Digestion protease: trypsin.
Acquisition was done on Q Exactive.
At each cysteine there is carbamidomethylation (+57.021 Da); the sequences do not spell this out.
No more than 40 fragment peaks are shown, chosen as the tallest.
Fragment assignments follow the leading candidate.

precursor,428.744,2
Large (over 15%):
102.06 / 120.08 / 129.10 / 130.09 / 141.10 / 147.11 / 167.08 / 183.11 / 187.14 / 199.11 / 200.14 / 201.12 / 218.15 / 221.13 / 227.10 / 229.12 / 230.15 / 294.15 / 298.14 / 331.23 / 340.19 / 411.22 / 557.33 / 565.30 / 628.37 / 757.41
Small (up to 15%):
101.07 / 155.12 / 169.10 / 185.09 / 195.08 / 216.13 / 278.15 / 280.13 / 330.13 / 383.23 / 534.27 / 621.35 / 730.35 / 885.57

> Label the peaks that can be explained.
201.12 (a2); 229.12 (b2); 557.33 (y5); 129.10 (y1-H2O); 298.14 (int(EAP)); 147.11 (y1); 200.14 (y2-H2O); 628.37 (y6); 340.19 (int(PEI)); 102.06 (E immonium); 218.15 (y2); 331.23 (y3); 411.22 (int(APEI)); 757.41 (y7); 130.09 (y1-NH3); 280.13 (int(EAP-H2O))

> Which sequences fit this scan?
  VEAPEIAK	0.99

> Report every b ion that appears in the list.
b2.

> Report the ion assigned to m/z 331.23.
The ion y3 accounts for m/z 331.23: the last 3 residues (IAK), charge 1+.